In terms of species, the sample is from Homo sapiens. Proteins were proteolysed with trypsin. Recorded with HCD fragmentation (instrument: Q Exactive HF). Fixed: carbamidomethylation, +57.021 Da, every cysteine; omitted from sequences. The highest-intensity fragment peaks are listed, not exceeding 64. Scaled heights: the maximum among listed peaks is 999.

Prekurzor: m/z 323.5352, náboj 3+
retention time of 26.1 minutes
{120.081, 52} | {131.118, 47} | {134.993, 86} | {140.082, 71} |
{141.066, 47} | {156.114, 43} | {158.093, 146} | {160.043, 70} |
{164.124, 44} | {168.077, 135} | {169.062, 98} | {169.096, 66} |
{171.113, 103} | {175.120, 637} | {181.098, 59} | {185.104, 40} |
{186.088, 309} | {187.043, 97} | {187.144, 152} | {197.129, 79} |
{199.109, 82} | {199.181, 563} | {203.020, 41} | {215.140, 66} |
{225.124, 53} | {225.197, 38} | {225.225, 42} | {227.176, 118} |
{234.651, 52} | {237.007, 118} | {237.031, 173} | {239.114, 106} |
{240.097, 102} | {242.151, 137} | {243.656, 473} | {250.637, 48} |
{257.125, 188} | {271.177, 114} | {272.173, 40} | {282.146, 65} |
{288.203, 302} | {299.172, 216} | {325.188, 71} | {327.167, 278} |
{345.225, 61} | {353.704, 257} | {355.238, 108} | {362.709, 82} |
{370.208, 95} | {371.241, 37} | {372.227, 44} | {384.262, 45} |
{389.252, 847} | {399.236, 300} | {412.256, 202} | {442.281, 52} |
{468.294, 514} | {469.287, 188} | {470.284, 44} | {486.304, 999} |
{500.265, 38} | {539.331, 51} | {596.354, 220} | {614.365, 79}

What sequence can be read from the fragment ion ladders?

With m/z 323.5352 and charge 3+, the precursor has a neutral mass of 967.584 Da.

We read the y series from the C-terminus, starting from water plus a proton (19.018):
y1 175.120: +156.102 = R
y2 288.203: +113.083 = L/I
y3 389.252: +101.049 = T
y4 486.304: +97.052 = P
y ion 614.365: +128.061 = a gap that fits Q, or A + G (order open)
Whole peptide (MH+) minus the last y ion: 354.23 = a gap, left open

b-ion series, N-terminus onward, starting at 1.007 (a proton):
b2 227.176: +226.169 = tentatively L/I + L/I
b3 355.238: +128.062 = Q
b4 412.256: +57.018 = G

b 412.256 plus y 486.304 differs from the neutral mass plus two protons by 71.04 = A

From these steps alone: <gap 226.169>QGAPTLR. Read L as L or I.

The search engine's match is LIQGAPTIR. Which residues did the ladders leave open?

226.169: LI, 226.168 by calculation
The peptide's calculated mass is 967.581 Da.

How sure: confident
Annotated peaks: 175.120 (y1) | 288.203 (y2) | 389.252 (y3) | 486.304 (y4) | 243.656 (y4^2+) | 614.365 (y6) | 227.176 (b2) | 355.238 (b3) | 412.256 (b4) | 158.093 (y1-NH3) | 271.177 (y2-NH3) | 371.241 (y3-H2O) | 372.227 (y3-NH3) | 468.294 (y4-H2O) | 234.651 (y4-H2O^2+) | 539.331 (y5-H2O) | 596.354 (y6-H2O) | 299.172 (y6-NH3^2+) | 362.709 (y7-H2O^2+) | 199.181 (a2) | 384.262 (a4) | 169.096 (internal AP) | 171.113 (internal PT-CO) | 181.098 (internal PT-H2O) | 186.088 (internal QG) | 187.144 (internal TI-CO) | 197.129 (internal TI-H2O) | 199.109 (internal PT) | 215.140 (internal TI) | 242.151 (internal IQ) | 257.125 (internal QGA) | 327.167 (internal GAPT) | 370.208 (internal IQGA)